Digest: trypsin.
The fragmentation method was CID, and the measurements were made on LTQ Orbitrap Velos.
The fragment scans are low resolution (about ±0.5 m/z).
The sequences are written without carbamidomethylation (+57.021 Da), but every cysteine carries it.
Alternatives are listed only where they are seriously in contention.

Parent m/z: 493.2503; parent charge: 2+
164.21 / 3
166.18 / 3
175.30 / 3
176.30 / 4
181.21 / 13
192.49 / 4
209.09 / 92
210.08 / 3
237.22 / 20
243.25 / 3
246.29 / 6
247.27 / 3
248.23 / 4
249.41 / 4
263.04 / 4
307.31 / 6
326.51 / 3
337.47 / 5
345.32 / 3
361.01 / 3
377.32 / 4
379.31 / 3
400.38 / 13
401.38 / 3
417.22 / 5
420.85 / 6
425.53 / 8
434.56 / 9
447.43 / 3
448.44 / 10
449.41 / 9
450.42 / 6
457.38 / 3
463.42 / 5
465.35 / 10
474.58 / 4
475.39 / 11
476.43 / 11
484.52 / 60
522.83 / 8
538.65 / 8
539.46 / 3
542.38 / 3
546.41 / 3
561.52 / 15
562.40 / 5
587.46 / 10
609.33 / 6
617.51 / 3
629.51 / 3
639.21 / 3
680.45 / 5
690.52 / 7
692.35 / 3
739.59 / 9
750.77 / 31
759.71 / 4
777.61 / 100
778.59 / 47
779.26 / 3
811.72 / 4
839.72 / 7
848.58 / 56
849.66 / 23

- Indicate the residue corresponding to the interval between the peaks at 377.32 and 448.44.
  The step is 71.12; alanine (A) has residue mass 71.04 and matches it.

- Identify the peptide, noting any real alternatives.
  HASELAAMR
Match probability: 0.99

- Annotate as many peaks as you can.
  175.30 (y(1)), 377.32 (y(3)), 448.44 (y(4)), 561.52 (y(5)), 690.52 (y(6)), 777.61 (y(7)), 848.58 (y(8)), 209.09 (b(2)), 680.45 (b(7)), 181.21 (a(2)), 484.52 (precursor-H2O^2), 562.40 (y(5) iso1), 778.59 (y(7) iso1), 849.66 (y(8) iso1)

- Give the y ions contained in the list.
  y1, y3, y4, y5, y6, y7 and y8.

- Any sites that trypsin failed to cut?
  Count: 0.

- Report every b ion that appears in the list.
  b2 and b7.

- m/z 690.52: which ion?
  What appears at m/z 690.52 is y(6), namely the last 6 residues (ELAAMR), charge 1+.